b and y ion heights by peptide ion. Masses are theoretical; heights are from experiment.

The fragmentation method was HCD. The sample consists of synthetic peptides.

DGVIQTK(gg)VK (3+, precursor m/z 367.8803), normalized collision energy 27
<pre>
	147.113, 28 = y1
	173.056, 24 = b2
	246.181, 36 = y2
	272.124, 57 = b3
	295.187, 2 = y4^2+
	359.216, 5 = y5^2+
	385.208, 12 = b4
	415.758, 18 = y6^2+
	465.293, 2 = y7^2+
	488.319, 36 = y3
	589.367, 100 = y4
	717.425, 46 = y5
	830.509, 7 = y6
</pre>

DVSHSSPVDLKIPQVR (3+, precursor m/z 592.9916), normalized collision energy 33
<pre>
	175.119, 4 = y1
	215.103, 5 = b2
	250.153, 5 = y4^2+
	302.135, 2 = b3
	306.695, 2 = y5^2+
	355.659, 3 = b7^2+
	370.742, 5 = y6^2+
	402.246, 1 = y3
	427.285, 12 = y7^2+
	439.194, 5 = b4
	462.707, 2 = b9^2+
	484.798, 2 = y8^2+
	499.299, 100 = y4
	526.226, 5 = b5
	582.859, 6 = y10^2+
	612.383, 38 = y5
	613.258, 11 = b6
	626.375, 5 = y11^2+
	639.838, 7 = b12^2+
	669.891, 14 = y12^2+
	710.310, 6 = b7
	738.420, 5 = y13^2+
	740.478, 15 = y6
	781.936, 7 = y14^2+
	809.379, 5 = b8
	853.562, 4 = y7
	924.406, 26 = b9
	968.589, 7 = y8
	1037.490, 15 = b10
	1067.657, 1 = y9
	1164.710, 2 = y10
</pre>

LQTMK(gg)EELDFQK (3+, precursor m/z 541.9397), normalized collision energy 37
<pre>
	147.113, 91 = y1
	242.150, 100 = b2
	275.171, 41 = y2
	343.198, 37 = b3
	422.240, 82 = y3
	537.267, 89 = y4
	575.791, 12 = y8^2+
	641.311, 11 = y9^2+
	650.351, 70 = y5
	779.393, 56 = y6
	908.436, 94 = y7
	1150.574, 23 = y8
</pre>

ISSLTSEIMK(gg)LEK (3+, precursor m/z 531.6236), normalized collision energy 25
<pre>
	147.113, 13 = y1
	201.123, 33 = b2
	276.155, 9 = y2
	288.155, 3 = b3
	316.192, 2 = y4^2+
	381.713, 10 = y5^2+
	389.239, 13 = y3
	401.239, 1 = b4
	438.255, 10 = y6^2+
	502.287, 2 = b5
	502.776, 1 = y7^2+
	546.292, 6 = y8^2+
	589.319, 1 = b6
	596.816, 24 = y9^2+
	602.816, 1 = b10^2+
	631.377, 26 = y4
	653.358, 12 = y10^2+
	696.874, 54 = y11^2+
	718.362, 13 = b7
	740.390, 100 = y12^2+
	762.418, 44 = y5
	831.446, 4 = b8
	875.502, 18 = y6
	1004.544, 9 = y7
	1091.577, 16 = y8
	1192.624, 11 = y9
	1204.624, 1 = b10
</pre>

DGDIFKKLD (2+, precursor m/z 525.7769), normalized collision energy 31
<pre>
	134.045, 9 = y1
	173.056, 25 = b2
	247.129, 22 = y2
	288.083, 97 = b3
	325.697, 3 = y5^2+
	375.224, 35 = y3
	382.239, 35 = y6^2+
	401.167, 17 = b4
	402.716, 2 = b7^2+
	439.753, 28 = y7^2+
	459.258, 47 = b8^2+
	468.263, 100 = y8^2+
	503.319, 32 = y4
	548.235, 7 = b5
	650.387, 72 = y5
	763.471, 16 = y6
	804.425, 20 = b7
	878.498, 5 = y7
	917.509, 3 = b8
</pre>

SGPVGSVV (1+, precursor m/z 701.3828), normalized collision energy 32
<pre>
	145.061, 2 = b2
	217.155, 9 = y2
	242.114, 100 = b3
	304.187, 1 = y3
	341.182, 81 = b4
	361.208, 7 = y4
	398.203, 60 = b5
	460.277, 2 = y5
	485.235, 37 = b6
	557.329, 57 = y6
	584.304, 28 = b7
	614.351, 5 = y7
</pre>

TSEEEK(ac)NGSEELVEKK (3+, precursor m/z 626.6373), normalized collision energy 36
<pre>
	147.113, 48 = y1
	189.087, 100 = b2
	275.208, 82 = y2
	404.250, 70 = y3
	447.172, 7 = b4
	503.319, 72 = y4
	509.774, 9 = y9^2+
	566.796, 9 = y10^2+
	576.215, 9 = b5
	616.403, 51 = y5
	651.849, 33 = y11^2+
	716.370, 30 = y12^2+
	745.445, 50 = y6
	845.413, 7 = y14^2+
	874.488, 47 = y7
	888.929, 11 = y15^2+
	961.520, 39 = y8
	1018.542, 77 = y9
	1132.584, 63 = y10
	1302.690, 20 = y11
</pre>

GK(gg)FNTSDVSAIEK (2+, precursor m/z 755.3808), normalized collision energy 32
<pre>
	147.113, 14 = y1
	276.155, 25 = y2
	300.167, 39 = b2
	389.239, 18 = y3
	447.235, 27 = b3
	460.277, 16 = y4
	547.309, 37 = y5
	561.278, 7 = b4
	646.377, 18 = y6
	662.326, 5 = b5
	726.870, 7 = y12^2+
	761.404, 14 = y7
	848.436, 34 = y8
	864.385, 3 = b7
	949.484, 37 = y9
	963.453, 3 = b8
	1063.527, 57 = y10
	1121.522, 6 = b10
	1210.595, 100 = y11
	1234.606, 4 = b11
</pre>

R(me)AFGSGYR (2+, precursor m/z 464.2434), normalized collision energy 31
<pre>
	175.119, 90 = y1
	242.161, 2 = b2
	338.182, 3 = y2
	389.230, 3 = b3
	395.204, 3 = y3
	446.251, 11 = b4
	482.236, 6 = y4
	533.283, 19 = b5
	539.257, 22 = y5
	590.305, 100 = b6
	686.326, 63 = y6
	753.368, 60 = b7
	757.363, 73 = y7
</pre>

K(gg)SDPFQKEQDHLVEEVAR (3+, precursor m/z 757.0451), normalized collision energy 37
<pre>
	175.119, 48 = y1
	223.106, 3 = b3^2+
	246.156, 9 = y2
	330.177, 10 = b2
	345.224, 24 = y3
	445.204, 25 = b3
	474.267, 30 = y4
	476.764, 7 = y8^2+
	598.307, 6 = y10^2+
	603.310, 52 = y5
	662.828, 8 = y11^2+
	689.325, 7 = b5
	702.378, 100 = y6
	726.876, 21 = y12^2+
	790.905, 6 = y13^2+
	815.462, 74 = y7
	864.439, 13 = y14^2+
	912.966, 30 = y15^2+
	952.521, 73 = y8
	1013.995, 6 = y17^2+
	1067.548, 32 = y9
	1195.607, 30 = y10
	1324.649, 39 = y11
	1452.744, 21 = y12
	1580.803, 5 = y13
</pre>

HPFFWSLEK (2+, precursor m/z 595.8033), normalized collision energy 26
<pre>
	147.113, 20 = y1
	235.119, 67 = b2
	276.155, 14 = y2
	382.187, 3 = b3
	389.239, 2 = y3
	476.271, 6 = y4
	527.274, 100 = y8^2+
	662.351, 9 = y5
	715.335, 2 = b5
	802.367, 4 = b6
	809.419, 24 = y6
	915.451, 8 = b7
	956.488, 61 = y7
	1044.494, 15 = b8
	1053.540, 84 = y8
</pre>